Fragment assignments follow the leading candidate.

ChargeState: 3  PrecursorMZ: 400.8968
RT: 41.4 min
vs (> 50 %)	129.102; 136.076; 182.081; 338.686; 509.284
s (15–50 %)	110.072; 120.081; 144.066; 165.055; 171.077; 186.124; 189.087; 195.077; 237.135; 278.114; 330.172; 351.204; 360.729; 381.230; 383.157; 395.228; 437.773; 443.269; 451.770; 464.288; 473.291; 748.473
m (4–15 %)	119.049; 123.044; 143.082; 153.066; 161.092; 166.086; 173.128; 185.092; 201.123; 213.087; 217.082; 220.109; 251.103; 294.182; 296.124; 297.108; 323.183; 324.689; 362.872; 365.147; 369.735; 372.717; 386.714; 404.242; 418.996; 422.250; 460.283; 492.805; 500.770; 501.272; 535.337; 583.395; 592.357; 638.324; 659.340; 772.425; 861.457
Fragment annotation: y1 (166.086), y2 (294.182), y3 (351.204), y4 (464.288), y7 (748.473), y8++ (443.269), y9++ (492.805), b2 (217.082), b6 (638.324), a2 (189.087), internal HGK (323.183), internal VHGK (422.250), immonium H (110.072), immonium F (120.081)
Candidate: DTVHGKVLGKF (confidence 0.99)
Mods: none
Calculated monoisotopic mass: 1199.6663 Da
Matched intensity: 18%
Protein's organism: Homo sapiens
Precursor neutral mass: 1199.669 Da
Order not shown by the fragments: D1-T2, G5-K6

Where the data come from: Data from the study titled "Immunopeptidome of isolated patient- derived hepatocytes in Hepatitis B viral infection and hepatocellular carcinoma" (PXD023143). Organism: Homo sapiens. Take into account that no protease digestion was applied to these peptides. Fragmentation by HCD; spectra measured on Orbitrap Fusion Lumos.